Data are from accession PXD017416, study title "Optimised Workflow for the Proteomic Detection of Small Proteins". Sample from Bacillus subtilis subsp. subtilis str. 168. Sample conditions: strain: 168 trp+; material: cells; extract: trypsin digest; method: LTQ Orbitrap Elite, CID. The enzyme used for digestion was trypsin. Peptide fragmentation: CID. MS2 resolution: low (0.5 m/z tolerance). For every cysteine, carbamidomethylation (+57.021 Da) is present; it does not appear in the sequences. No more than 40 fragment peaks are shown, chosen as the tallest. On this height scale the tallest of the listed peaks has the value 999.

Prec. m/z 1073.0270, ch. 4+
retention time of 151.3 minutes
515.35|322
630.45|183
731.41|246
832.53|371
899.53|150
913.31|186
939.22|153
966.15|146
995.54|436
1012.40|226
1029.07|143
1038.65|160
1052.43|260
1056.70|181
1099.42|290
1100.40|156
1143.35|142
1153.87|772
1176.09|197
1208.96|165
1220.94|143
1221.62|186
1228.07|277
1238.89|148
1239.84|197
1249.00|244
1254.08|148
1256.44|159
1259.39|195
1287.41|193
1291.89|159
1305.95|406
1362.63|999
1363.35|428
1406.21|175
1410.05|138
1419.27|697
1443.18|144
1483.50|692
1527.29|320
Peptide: LLVSCPDQPGIVSAVSAFLFEHGANIIESNQYTTDPEGGR - strong, 90%
Error: +1.0 ppm; Share of listed intensity explained: 39%; From protein: Formyltetrahydrofolate deformylase (purU, O34990); Residues: 22-61; Protein's organism: Bacillus subtilis; Measured neutral mass: 4288.079 Da
Ions assigned:
515.35 → y5
630.45 → y6
731.41 → y7
832.53 → y8
995.54 → y9
1249.00 → b24 2+
1305.95 → b25 2+
1362.63 → b26 2+
1483.50 → b28 2+
1410.05 → b27-H2O 2+
1239.84 → b24-H2O 2+ or y35 3+